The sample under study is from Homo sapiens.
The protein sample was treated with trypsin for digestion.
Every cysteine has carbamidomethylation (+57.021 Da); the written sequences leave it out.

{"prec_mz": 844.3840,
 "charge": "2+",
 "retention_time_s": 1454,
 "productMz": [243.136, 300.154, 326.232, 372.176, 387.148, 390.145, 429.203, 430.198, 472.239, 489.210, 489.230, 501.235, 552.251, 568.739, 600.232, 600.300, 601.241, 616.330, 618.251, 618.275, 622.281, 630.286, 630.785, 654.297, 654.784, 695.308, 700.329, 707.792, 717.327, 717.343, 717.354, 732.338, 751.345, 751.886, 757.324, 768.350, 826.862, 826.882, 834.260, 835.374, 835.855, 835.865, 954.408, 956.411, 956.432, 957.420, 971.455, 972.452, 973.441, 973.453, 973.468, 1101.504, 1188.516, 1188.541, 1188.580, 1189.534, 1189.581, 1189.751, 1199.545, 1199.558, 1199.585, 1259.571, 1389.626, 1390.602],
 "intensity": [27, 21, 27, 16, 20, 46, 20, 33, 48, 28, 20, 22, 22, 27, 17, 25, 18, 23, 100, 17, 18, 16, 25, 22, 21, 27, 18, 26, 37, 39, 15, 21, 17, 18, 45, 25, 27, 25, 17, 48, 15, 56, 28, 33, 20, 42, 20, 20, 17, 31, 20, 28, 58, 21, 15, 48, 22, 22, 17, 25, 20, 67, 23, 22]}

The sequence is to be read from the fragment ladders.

At charge 2+, a precursor m/z of 844.3840 gives a neutral mass of 1686.753 Da.

y-ion ladder, read starting at the C-terminus, from H2O plus a proton (19.018):
y? 390.145: +371.127 = a gap, not read here
y? 489.210: +99.065 = V
y? 618.251: +129.041 = E
y? 717.327: +99.076 = V
y? 973.441: +256.114 = maybe Q + Q
y? 1101.504: +128.063 = Q
y? 1188.541: +87.037 = S
y? 1259.571: +71.030 = A
Step from the final y ion to the whole peptide (MH+): 428.19 = a gap, not read here

The b series is read from the N-terminus and starts from a proton (1.007):
b? 300.154: +299.147 = possibly L/I + W (order not shown)
b? 429.203: +129.049 = E
b? 971.455: +542.252 = a gap, not read here
b? 1199.558: +228.103 = possibly D + L/I, or E + V, or M + P, or N + N (order not shown)
The last b ion falls 470.19 short of MH+ minus water, which corresponds to a gap, not read here

Reading, N- to C-terminus: (299.147 Da)EASQ(256.114 Da)VEV(371.127 Da) (unresolved stretches are given as masses).

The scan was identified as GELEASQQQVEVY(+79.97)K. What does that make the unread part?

GEL weighs 299.148, for the gap of 299.147.
QQ weighs 256.117, for the gap of 256.114.
Y(+79.97)K weighs 371.125, for the gap of 371.127.
Peptide mass: 1686.750 Da (calculated).

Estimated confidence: almost certain, 99%
Identified fragments:
390.15: y(2)
489.21: y(3)
618.25: y(4)
717.33: y(5)
973.44: y(7)
1101.50: y(8)
1188.54: y(9)
1259.57: y(10)
630.29: y(10) 2+
751.35: y(12) 2+
300.15: b(3)
429.20: b(4)
971.46: b(9)
1199.56: b(11)
600.23: y(4)-H2O
956.41: y(7)-NH3
954.41: b(9)-NH3
835.37: p-H2O 2+
835.87: p-NH3 2+
372.18: ELE internal
630.79: y(10) 2+ iso1
972.45: b(9) iso1